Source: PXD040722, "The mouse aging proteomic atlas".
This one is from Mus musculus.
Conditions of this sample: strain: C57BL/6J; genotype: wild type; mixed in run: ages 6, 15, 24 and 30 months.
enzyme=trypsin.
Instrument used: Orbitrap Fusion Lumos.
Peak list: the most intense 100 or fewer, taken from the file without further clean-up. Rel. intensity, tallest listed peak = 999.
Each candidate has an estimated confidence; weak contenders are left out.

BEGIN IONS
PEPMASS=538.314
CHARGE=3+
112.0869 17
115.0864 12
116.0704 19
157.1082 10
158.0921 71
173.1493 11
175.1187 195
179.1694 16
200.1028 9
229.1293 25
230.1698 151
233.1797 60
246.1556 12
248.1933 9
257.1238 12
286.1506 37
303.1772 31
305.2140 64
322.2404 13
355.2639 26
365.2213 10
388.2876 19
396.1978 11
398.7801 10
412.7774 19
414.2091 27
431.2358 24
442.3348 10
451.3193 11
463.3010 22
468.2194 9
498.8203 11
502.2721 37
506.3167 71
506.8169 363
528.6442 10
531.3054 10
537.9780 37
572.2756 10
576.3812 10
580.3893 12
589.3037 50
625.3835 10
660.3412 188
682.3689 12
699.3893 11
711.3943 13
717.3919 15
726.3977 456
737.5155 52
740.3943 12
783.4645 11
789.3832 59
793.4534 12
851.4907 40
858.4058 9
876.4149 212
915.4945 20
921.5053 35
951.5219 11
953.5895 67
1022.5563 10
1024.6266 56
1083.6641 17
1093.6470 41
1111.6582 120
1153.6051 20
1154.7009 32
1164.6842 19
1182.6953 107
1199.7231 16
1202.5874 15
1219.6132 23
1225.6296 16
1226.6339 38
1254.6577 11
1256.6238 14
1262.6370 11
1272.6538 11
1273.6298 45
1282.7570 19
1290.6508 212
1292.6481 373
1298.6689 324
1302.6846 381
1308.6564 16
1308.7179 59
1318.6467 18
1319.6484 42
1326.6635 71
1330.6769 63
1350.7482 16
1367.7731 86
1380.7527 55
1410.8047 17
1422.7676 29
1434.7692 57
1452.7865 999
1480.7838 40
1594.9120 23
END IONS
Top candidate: [TMTpro]-K[TMTpro]SEASAQGAR [confident, 99%]
Mods: a TMTpro tag on the N-terminus and a TMTpro tag on K1
Chemical formula: C55[13C]14H119N17[15N]4O22
Intensity explained: 27%
Bonds covered: 9 of 9
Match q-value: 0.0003
Protein's organism: Mus musculus
Measured neutral mass: 1611.920 Da
Fragment annotation: y1 175.1187, y2 246.1556, y3 303.1772, y4 431.2358, y5 502.2721, y6 589.3037, y7 660.3412, y8 789.3832, y9 876.4149, b1 737.5155, b2 2+ 412.7774, b3 953.5895, b4 1024.6266, b5 1111.6582, b6 1182.6953, b8 1367.7731, y1-H2O 157.1082, y1-NH3 158.0921, y2-NH3 229.1293, y3-NH3 286.1506, y4-NH3 414.2091, y6-NH3 572.2756, y9-H2O 858.4058, b5-H2O 1093.6470, b6-H2O 1164.6842, b8-NH3 1350.7482, b9-NH3 2+ 711.3943, a5 1083.6641, a6 1154.7009, internal AQG 257.1238, imm. R-NH3 112.0869, intact tag 305.2140